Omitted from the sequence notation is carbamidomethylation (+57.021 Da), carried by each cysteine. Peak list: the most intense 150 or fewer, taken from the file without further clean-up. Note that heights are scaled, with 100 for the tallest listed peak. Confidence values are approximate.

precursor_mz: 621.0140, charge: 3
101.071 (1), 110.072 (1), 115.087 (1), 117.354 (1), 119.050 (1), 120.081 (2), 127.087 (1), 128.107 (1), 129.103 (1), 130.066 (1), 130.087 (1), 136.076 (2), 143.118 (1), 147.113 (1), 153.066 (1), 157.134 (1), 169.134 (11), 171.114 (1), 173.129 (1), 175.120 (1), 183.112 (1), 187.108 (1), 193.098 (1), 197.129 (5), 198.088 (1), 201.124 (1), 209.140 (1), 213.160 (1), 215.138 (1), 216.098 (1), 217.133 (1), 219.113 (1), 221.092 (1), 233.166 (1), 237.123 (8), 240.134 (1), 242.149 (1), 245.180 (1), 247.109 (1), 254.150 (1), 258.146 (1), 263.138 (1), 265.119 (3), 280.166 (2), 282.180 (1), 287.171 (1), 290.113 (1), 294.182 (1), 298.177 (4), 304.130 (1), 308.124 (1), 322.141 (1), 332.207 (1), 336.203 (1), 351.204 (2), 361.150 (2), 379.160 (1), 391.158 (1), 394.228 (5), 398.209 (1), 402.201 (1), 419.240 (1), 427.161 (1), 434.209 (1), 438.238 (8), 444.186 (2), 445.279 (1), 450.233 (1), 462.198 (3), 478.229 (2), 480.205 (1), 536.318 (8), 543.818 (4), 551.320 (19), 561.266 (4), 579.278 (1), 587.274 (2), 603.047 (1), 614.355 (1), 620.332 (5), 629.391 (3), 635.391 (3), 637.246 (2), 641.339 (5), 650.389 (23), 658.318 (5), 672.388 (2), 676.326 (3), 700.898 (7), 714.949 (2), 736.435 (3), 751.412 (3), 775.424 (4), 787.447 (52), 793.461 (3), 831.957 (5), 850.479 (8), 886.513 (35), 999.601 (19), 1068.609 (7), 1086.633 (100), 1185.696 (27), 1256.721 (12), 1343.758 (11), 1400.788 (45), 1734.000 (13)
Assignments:
y1 147.113
y2 294.182
y3 351.204
y4 438.238
y5 551.320
y6 650.389
y7 787.447
y7^2 394.228
y8 886.513
y9 999.601
y10 1086.633
y10^2 543.818
y11 1185.696
y13 1343.758
y13^2 672.388
y14 1400.788
y14^2 700.898
b2 197.129
b3 298.177
b7 676.326
y1-H2O 129.103
y1-NH3 130.087
b3-H2O 280.166
b7-H2O 658.318
b16-H2O^2 775.424
a2 169.134
int(AV-CO) 143.118
int(AV) 171.114
int(VT-CO) 173.129
int(VT-H2O) 183.112
int(VS) 187.108
int(YG-CO) 193.098
int(GSA-H2O) 198.088
int(VT) 201.124
int(LV) 213.160
int(GSA) 216.098
int(YG) 221.092
int(TY-CO) 237.123
int(SAV-H2O) 240.134
int(TY-H2O) 247.109
int(SAV) 258.146
int(TY) 265.119
int(YGS-H2O) 290.113
int(TYG-H2O) 304.130
int(YGS) 308.124
int(TYG) 322.141
int(VHV) 336.203
int(YGSA) 379.160
immonium H 110.072
immonium F 120.081
immonium Y 136.076
Candidate: PVTYGSAVSLVHVLSGFK
Estimated probability: 0.99
Modified residues: none
Formula: C87H137N21O24
Calculated mass: 1860.0145 Da
Mass error: +3.0 ppm
Matched intensity: 79%
Cleavages seen: 15 of 17
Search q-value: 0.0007
Observed mass: 1860.020 Da

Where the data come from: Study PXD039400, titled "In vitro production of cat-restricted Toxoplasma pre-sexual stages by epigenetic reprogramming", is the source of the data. Species in the dataset: Homo sapiens and Toxoplasma gondii RH. Sample conditions: strain: RH AP2XII-1 mAID / AP2XI-2 mAID; material: infected human foreskin fibroblast cells; genotype: AP2XII-1 and AP2XI-2 conditional double knockdown (auxin-inducible degron); treatment: indole-3-acetic acid (AP2 depletion); time: 48 h; medium: DMEM with 10% fetal bovine serum. Protease used: trypsin. Data acquired on Q Exactive HF.